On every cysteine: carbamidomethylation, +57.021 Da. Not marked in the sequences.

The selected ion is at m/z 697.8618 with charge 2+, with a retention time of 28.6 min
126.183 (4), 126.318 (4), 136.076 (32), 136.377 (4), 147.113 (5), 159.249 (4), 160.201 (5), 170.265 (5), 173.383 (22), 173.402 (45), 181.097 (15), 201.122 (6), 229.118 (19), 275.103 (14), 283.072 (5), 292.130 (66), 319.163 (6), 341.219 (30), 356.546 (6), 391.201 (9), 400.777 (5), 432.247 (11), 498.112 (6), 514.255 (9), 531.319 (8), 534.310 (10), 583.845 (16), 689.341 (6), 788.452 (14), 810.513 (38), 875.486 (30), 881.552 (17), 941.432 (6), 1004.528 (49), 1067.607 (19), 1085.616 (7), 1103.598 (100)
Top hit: YQVESGSIVIDGK [very high]
PTMs: none | Theoretical neutral mass: 1393.7089 Da | Mass error: +0.1 ppm | Protein match: Vegetative protein 296 (sufC2, A0A0D8FY49) | Precursor neutral mass: 1393.709 Da | Residues the ladder does not order: Y1-Q2, G6-I8, D11-G12
Peak identities: y_1 = 147.113 | y_3 = 319.163 | y_4 = 432.247 | y_5 = 531.319 | y_8 = 788.452 | y_9 = 875.486 | y_10 = 1004.528 | y_11 = 1103.598 | b_2 = 292.130 | b_3 = 391.201 | b_2-NH3 = 275.103 | int. SI = 201.122 | int. VE = 229.118 | immonium Y = 136.076

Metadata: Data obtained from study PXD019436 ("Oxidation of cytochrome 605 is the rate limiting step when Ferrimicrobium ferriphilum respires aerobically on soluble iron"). Source species: Ferrimicrobium acidiphilum DSM 19497. Experimental condition: run type: fraction series; strain: DSM 19497; material: cells; fraction: basic reverse phase fraction 06. For digestion, trypsin was used. Run on Orbitrap Fusion, fragmented with HCD.